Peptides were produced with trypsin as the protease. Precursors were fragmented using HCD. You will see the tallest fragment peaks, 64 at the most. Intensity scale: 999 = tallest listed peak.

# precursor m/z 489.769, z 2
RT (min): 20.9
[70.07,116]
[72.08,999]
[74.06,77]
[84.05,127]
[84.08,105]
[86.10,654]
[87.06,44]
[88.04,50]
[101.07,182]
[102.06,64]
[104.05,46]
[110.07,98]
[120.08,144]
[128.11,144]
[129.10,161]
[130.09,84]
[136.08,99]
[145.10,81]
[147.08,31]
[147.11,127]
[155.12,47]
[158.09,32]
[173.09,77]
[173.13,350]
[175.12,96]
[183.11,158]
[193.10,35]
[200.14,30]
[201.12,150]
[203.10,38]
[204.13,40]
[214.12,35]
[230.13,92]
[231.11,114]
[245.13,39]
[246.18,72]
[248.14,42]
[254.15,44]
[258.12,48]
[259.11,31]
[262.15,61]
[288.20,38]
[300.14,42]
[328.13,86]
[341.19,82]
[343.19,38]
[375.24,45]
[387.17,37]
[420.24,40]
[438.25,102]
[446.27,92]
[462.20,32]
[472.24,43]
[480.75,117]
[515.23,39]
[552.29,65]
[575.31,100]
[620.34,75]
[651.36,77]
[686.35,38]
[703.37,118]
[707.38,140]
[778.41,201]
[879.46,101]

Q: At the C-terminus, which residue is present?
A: Lysine, symbol K.

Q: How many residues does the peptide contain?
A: The peptide has 10 residues.

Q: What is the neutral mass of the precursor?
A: Subtract 1.00728 from the m/z and multiply the result by 2: 977.523 Da.

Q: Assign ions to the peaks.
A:
147.11  y1+ +K
246.18  y2+ +V
620.34  y6+
707.38  y7+ +S
778.41  y8+ +A
879.46  y9+ +T
201.12  b2+ +VT
129.10  y1-H2O+
130.09  y1-NH3+
183.11  b2-H2O+
254.15  b3-H2O+
173.13  a2+
72.08  imm V
74.06  imm T
84.08  imm K-NH3
104.05  imm M

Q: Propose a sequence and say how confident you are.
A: VTASMSGVVK
Chance of being right: 99%

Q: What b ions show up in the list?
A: b2.

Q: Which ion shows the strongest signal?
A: The ion imm V gives the peak at m/z 72.08; it corresponds to the immonium ion of valine.

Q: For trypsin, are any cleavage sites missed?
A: The peptide contains none.